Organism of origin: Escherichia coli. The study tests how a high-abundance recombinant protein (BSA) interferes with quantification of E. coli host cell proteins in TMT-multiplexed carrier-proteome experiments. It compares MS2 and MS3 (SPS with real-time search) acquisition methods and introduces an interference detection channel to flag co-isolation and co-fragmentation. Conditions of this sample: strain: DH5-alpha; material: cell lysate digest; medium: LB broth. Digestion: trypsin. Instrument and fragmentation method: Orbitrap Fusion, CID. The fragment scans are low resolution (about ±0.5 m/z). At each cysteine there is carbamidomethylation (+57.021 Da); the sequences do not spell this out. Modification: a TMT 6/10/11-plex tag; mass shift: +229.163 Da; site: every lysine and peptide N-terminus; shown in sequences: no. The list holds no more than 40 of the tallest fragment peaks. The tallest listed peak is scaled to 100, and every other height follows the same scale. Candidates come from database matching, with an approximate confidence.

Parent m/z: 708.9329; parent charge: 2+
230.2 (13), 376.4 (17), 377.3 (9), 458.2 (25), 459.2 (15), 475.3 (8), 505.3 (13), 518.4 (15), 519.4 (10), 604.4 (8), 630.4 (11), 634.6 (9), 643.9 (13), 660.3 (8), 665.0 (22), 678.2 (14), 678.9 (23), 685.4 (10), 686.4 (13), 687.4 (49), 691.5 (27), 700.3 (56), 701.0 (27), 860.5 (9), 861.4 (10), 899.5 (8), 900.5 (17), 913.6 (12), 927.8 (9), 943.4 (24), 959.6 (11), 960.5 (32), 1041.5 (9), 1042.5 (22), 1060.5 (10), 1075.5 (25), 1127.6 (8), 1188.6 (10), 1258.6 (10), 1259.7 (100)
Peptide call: IDVQQVEK (prob. 99%)
PTMs: only the fixed ones | Molecular formula: C57[13C]8H111N13[15N]2O19 | Monoisotopic mass: 1415.8390 Da | Share of listed intensity explained: 21% | Bonds covered: 6 of 7 | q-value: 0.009 | Protein: 4-hydroxy-3-methylbut-2-en-1-yl diphosphate synthase (flavodoxin) (ispG, P62622) | Species: Escherichia coli | Neutral mass: 1415.851 Da | Order taken from the database: I1-D2
Ion assignments: 700.3 (p-H2O++), 458.2 (b2), 376.4 (y1), 505.3 (y2), 959.6 (y6), 685.4 (b4), 1041.5 (b7), 860.5 (y5), 604.4 (y3)